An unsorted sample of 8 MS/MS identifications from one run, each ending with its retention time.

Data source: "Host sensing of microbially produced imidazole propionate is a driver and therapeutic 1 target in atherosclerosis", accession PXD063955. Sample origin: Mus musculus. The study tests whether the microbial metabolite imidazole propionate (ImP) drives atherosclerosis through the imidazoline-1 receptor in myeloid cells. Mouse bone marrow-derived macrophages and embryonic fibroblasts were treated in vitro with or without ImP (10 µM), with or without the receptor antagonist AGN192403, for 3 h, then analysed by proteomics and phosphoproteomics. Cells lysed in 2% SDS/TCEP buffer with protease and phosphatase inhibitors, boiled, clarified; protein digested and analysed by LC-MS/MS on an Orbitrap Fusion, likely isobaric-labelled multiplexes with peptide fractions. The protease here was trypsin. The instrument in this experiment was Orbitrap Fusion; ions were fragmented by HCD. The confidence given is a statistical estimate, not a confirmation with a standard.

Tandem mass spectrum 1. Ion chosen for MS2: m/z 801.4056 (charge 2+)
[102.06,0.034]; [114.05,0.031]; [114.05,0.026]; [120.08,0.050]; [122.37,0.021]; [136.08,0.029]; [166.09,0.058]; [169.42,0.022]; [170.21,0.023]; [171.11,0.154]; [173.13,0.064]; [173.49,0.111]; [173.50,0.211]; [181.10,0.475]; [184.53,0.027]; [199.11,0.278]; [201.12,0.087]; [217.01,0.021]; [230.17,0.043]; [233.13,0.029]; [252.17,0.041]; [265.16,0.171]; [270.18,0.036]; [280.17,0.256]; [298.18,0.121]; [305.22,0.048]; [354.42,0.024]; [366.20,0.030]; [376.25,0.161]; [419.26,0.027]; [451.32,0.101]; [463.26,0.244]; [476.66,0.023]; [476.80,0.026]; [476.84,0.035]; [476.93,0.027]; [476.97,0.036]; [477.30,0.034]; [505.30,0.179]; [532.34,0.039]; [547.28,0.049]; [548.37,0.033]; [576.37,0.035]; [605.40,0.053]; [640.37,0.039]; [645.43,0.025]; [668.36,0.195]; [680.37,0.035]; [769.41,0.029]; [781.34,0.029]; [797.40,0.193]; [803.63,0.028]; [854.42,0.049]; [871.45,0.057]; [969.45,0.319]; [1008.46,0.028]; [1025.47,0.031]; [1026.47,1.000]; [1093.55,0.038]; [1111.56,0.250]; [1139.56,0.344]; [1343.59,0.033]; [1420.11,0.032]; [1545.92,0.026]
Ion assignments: 166.09 is y1 | 265.16 is y2 | 366.20 is y3 | 463.26 is y4 | 376.25 is b1 | 505.30 is b2 | 668.36 is b3 | 797.40 is b4 | 854.42 is b5 | 969.45 is b6 | 1026.47 is b7 | 1139.56 is b8 | 1008.46 is b7-H2O | 477.30 is a2 | 640.37 is a3 | 1111.56 is a8 | 171.11 is int. GI | 173.13 is int. TV-CO | 181.10 is int. PT-H2O | 199.11 is int. PT | 201.12 is int. TV | 280.17 is int. PTV-H2O | 298.18 is int. PTV | 102.06 is Imm-E | 120.08 is Imm-F | 136.08 is Imm-Y | 305.22 is intact tag
ID: [+304.2071]-AEYEGDGIPTVF
Probability: 99%
Retention time: 257.4 min

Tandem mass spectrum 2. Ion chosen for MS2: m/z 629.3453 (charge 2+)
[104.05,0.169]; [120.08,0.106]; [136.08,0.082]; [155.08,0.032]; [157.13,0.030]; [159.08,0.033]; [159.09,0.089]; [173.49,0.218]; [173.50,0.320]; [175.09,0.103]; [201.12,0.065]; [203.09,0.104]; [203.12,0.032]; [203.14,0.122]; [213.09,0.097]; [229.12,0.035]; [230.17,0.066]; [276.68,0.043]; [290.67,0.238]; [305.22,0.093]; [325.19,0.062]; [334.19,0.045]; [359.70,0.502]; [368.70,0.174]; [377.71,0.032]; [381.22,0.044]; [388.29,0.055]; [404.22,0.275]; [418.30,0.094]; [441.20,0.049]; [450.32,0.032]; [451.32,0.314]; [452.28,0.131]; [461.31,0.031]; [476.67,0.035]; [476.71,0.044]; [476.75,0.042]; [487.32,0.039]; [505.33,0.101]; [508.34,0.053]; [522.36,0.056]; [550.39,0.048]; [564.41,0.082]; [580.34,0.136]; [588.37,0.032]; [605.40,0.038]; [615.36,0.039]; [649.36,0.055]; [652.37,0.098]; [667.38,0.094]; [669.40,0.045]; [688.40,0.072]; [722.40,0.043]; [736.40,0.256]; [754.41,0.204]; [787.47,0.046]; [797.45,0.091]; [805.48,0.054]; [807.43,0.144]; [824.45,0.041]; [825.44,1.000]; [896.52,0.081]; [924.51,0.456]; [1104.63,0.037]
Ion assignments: 203.14 is y2 | 452.28 is b1 | 580.34 is b2 | 667.38 is b3 | 754.41 is b4 | 825.44 is b5 | 924.51 is b6 | 649.36 is b3-H2O | 736.40 is b4-H2O | 807.43 is b5-H2O | 797.45 is a5 | 896.52 is a6 | 104.05 is Imm-M | 120.08 is Imm-F | 305.22 is intact tag
ID: [+304.2071]-FQSSAVMAL
Probability: 99%
Retention time: 224.7 min

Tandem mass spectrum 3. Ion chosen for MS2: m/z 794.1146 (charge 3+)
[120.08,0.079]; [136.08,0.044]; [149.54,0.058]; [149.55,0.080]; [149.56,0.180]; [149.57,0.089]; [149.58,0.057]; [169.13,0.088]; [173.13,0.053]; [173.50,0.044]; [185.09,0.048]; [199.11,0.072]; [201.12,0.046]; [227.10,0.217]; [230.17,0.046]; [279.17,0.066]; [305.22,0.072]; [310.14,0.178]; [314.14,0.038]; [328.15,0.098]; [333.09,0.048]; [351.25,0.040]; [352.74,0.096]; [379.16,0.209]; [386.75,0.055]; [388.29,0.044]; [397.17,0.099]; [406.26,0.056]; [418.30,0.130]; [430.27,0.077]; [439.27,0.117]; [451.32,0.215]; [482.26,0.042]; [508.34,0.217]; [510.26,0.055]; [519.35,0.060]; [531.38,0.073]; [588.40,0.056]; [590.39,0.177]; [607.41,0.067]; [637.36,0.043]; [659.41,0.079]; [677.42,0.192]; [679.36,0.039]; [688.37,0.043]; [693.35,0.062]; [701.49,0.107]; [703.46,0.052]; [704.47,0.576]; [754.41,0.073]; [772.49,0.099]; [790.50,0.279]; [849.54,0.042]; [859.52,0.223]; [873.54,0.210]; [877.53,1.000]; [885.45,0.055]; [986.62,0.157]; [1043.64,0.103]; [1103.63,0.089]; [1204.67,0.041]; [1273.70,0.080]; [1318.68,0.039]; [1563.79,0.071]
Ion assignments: 451.32 is y1 | 508.34 is y2 | 607.41 is y3 | 704.47 is y4 | 352.74 is y4^2+ | 754.41 is y12^2+ | 418.30 is b1 | 531.38 is b2 | 588.40 is b3 | 701.49 is b4 | 873.54 is b6 | 986.62 is b7 | 1043.64 is b8 | 1563.79 is b13 | 590.39 is y3-NH3 | 333.09 is int. GC[+57.0215]N[+0.9840] | 305.22 is intact tag
ID: [+304.2071]-ILGLGDLGC[+57.0215]N[+0.9840]GMGIPVGK[+304.2071]
Probability: 95%
Retention time: 298.9 min

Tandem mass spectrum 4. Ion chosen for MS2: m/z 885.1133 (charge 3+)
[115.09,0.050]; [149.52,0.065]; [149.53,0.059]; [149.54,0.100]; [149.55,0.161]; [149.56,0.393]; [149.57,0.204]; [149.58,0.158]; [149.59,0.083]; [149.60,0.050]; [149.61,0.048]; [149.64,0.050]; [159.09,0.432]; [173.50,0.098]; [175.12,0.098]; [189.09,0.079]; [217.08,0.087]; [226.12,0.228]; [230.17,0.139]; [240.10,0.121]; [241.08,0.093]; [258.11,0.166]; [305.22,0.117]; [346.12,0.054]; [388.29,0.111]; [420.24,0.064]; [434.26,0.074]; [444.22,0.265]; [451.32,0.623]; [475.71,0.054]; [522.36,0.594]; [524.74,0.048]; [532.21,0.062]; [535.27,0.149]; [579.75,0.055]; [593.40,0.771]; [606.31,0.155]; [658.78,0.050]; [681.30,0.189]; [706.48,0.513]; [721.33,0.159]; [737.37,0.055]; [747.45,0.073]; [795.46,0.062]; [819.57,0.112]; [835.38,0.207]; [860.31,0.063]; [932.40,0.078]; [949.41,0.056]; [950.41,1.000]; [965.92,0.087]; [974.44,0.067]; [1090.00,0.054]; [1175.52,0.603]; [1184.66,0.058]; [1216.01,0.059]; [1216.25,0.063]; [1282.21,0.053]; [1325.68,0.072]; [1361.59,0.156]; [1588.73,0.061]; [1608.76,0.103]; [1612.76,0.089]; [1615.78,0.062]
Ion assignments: 451.32 is y1 | 522.36 is y2 | 593.40 is y3 | 706.48 is y4 | 819.57 is y5 | 420.24 is b1 | 535.27 is b2 | 606.31 is b3 | 721.33 is b4 | 835.38 is b5 | 950.41 is b6 | 1175.52 is b8 | 1361.59 is b9 | 932.40 is b6-H2O | 189.09 is int. SE-CO | 217.08 is int. SE | 226.12 is int. PQ | 240.10 is int. EQ-H2O | 258.11 is int. EQ | 346.12 is int. SEE | 532.21 is int. WSEE | 159.09 is Imm-W | 305.22 is intact tag
ID: [+304.2071]-DDAN[+0.9840]NDPQWSEEQLIAAK[+304.2071]
Probability: 98%
Retention time: 191.7 min

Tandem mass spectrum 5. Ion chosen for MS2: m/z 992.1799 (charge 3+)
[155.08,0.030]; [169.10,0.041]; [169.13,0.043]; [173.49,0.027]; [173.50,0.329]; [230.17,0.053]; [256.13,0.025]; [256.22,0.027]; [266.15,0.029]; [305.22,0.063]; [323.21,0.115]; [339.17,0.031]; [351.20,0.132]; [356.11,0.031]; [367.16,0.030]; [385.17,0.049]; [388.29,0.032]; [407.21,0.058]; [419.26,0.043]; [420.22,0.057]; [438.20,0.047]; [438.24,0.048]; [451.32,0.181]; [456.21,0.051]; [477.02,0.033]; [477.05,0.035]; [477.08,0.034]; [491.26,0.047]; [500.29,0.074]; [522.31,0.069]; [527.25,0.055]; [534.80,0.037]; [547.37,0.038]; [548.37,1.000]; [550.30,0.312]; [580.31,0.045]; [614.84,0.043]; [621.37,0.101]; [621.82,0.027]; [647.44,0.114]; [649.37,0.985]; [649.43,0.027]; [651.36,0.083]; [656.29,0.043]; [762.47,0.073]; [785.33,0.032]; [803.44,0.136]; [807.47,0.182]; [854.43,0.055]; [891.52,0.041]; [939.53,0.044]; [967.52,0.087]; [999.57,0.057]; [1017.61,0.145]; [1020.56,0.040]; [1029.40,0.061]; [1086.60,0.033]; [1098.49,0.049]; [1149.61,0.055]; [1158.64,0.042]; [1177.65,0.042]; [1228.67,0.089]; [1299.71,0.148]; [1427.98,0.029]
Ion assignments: 451.32 is y1 | 548.37 is y2 | 647.44 is y3 | 762.47 is y4 | 891.52 is y5 | 1020.56 is y6 | 1149.61 is y7 | 419.26 is b2 | 550.30 is b3 | 649.37 is b4 | 803.44 is b6 | 999.57 is b8 | 1086.60 is b9 | 1228.67 is b11 | 1299.71 is b12 | 522.31 is a3 | 621.37 is a4 | 155.08 is int. PG | 169.10 is int. AP | 256.13 is int. PAS | 351.20 is int. VPGP | 385.17 is int. PASE | 438.24 is int. PGPVS | 456.21 is int. PASEA | 527.25 is int. PASEAA | 305.22 is intact tag
ID: [+304.2071]-GGMVPGPVSAAAPASEAAEEEDVPK[+304.2071]
Probability: 99%
Retention time: 171.1 min

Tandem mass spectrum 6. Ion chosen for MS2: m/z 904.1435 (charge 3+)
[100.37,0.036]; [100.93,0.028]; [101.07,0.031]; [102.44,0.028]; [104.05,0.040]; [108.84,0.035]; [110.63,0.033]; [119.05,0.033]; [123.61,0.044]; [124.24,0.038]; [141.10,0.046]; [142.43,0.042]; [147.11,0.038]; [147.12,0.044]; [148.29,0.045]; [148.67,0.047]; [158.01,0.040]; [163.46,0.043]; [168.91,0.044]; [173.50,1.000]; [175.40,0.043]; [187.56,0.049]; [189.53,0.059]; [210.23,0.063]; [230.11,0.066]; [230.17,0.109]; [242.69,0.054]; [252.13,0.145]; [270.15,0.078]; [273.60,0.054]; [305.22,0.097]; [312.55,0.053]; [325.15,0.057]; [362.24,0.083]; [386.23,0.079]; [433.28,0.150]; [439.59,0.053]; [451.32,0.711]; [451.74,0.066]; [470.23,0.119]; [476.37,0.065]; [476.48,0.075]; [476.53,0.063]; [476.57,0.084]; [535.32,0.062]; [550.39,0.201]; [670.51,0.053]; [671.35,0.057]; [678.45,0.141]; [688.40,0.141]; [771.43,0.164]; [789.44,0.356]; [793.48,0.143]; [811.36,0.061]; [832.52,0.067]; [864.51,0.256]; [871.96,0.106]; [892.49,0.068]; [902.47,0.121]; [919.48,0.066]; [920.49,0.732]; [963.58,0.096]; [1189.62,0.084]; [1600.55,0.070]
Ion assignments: 451.32 is y1 | 550.39 is y2 | 678.45 is y3 | 793.48 is y4 | 864.51 is y5 | 963.58 is y6 | 362.24 is b1 | 433.28 is b2 | 688.40 is b5 | 789.44 is b6 | 920.49 is b7 | 1189.62 is b10 | 771.43 is b6-H2O | 902.47 is b7-H2O | 892.49 is a7 | 230.11 is int. TQ | 252.13 is int. PAT-H2O | 270.15 is int. PAT | 470.23 is int. PATAE | 101.07 is Imm-Q | 104.05 is Imm-M | 305.22 is intact tag
ID: [+304.2071]-GAPSATMPATAETQEVADQVK[+304.2071]
Probability: 99%
Retention time: 142.4 min

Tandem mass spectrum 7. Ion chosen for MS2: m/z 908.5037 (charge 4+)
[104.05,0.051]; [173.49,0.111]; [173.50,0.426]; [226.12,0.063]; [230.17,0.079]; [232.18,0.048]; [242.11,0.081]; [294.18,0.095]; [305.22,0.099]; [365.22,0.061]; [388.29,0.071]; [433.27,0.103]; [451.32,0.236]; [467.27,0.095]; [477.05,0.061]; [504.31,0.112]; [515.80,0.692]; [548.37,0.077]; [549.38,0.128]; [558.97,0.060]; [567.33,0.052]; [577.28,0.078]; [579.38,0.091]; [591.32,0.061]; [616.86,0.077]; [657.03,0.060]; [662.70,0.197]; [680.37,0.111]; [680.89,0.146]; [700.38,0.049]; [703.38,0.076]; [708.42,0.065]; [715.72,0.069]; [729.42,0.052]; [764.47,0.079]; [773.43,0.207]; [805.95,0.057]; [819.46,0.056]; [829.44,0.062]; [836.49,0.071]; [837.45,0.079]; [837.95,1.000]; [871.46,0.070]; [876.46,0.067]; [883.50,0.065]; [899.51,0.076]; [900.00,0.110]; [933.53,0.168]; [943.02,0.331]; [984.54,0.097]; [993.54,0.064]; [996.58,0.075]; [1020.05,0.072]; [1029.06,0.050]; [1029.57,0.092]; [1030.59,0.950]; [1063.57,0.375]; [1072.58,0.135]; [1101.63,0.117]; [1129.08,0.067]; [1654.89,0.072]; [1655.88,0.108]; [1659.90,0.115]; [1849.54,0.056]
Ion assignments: 451.32 is y1 | 579.38 is y2 | 708.42 is y3 | 836.49 is y4 | 933.53 is y5 | 467.27 is y5^2+ | 1030.59 is y6 | 515.80 is y6^2+ | 1101.63 is y7 | 433.27 is b1 | 504.31 is b2 | 729.42 is b4 | 996.58 is b7 | 567.33 is b8^2+ | 616.86 is b9^2+ | 680.89 is b10^2+ | 773.43 is b12^2+ | 837.95 is b13^2+ | 943.02 is b15^2+ | 993.54 is b16^2+ | 1029.06 is b17^2+ | 1072.58 is b18^2+ | 819.46 is y4-NH3 | 829.44 is b13-NH3^2+ | 984.54 is b16-H2O^2+ | 1020.05 is b17-H2O^2+ | 1063.57 is b18-H2O^2+ | 1129.08 is b19-H2O^2+ | 226.12 is int. PQ | 104.05 is Imm-M | 305.22 is intact tag | 1029.57 is b17^2+ isotope
ID: [+304.2071]-QAPQPAVHVQGQEPLTASMLAAAPPQEQK[+304.2071]
Probability: 90%
Retention time: 156.4 min

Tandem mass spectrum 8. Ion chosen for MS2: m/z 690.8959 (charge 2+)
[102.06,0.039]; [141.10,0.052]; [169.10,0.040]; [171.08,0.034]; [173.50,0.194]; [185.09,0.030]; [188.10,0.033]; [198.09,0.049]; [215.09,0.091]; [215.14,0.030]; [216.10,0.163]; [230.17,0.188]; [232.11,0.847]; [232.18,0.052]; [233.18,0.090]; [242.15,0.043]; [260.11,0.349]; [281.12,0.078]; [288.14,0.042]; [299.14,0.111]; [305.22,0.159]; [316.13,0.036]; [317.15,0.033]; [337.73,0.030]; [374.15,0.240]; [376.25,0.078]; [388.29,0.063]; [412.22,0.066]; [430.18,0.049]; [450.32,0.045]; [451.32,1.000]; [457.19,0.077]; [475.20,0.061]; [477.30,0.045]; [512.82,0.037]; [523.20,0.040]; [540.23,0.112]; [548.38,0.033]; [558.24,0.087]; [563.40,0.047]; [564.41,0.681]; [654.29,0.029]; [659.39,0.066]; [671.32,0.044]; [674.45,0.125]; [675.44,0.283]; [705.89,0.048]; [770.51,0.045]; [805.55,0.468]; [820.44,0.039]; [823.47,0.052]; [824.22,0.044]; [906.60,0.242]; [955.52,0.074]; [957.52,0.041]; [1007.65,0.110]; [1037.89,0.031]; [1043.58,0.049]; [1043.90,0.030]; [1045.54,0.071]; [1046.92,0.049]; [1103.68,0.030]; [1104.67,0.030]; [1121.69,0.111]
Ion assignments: 451.32 is y1 | 564.41 is y2 | 805.55 is y4 | 906.60 is y5 | 1007.65 is y6 | 1121.69 is y7 | 260.11 is b2 | 374.15 is b3 | 475.20 is b4 | 674.45 is y3-H2O | 675.44 is y3-NH3 | 1103.68 is y7-H2O | 1104.67 is y7-NH3 | 457.19 is b4-H2O | 558.24 is b5-H2O | 671.32 is b6-H2O | 232.11 is a2 | 188.10 is int. NT-CO | 198.09 is int. NT-H2O | 215.14 is int. TL | 216.10 is int. NT | 242.15 is int. LQ | 299.14 is int. NTT-H2O | 317.15 is int. NTT | 305.22 is intact tag
ID: C[+57.0215]VNTTLQIK[+304.2071]
Probability: 99%
Retention time: 74.2 min